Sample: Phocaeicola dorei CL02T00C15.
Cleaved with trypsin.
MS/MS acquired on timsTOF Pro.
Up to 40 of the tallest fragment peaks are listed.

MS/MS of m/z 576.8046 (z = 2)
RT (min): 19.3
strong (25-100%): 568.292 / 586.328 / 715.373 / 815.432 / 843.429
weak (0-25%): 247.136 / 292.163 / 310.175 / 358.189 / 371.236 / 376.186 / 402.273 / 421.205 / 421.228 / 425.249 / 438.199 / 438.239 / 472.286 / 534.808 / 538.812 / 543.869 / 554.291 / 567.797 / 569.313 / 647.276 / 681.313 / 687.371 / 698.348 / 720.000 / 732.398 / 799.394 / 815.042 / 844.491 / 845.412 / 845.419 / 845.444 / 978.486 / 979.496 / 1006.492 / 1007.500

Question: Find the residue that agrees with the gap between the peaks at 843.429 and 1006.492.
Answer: The step is 163.063; tyrosine (Y) has residue mass 163.063 and matches it.

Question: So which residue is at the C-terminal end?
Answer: Lysine, symbol K.

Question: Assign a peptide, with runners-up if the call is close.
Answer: RTLTNEQYK
Posterior probability: 99%
Close rivals: nothing close

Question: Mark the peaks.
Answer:
y(2): 310.18
y(5): 681.31
b(3): 371.24
b(4): 472.29
b(5): 586.33
b(6): 715.37
b(6)^2: 358.19
b(7): 843.43
b(8): 1006.49
y(2)-18: 292.16
y(3)-17: 421.21
y(8)-18: 978.49
b(6)-17: 698.35
a(7): 815.43
prec-18^2: 567.80
prec-17^2: 568.29
b(8) iso1: 1007.50

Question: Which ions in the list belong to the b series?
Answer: b3, b4, b5, b6, b7 and b8.

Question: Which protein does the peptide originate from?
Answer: Uncharacterized protein (FSA04_00345, A0A5C6LIX2), residues 91 to 99; the same sequence is also encoded elsewhere (other genes: 1).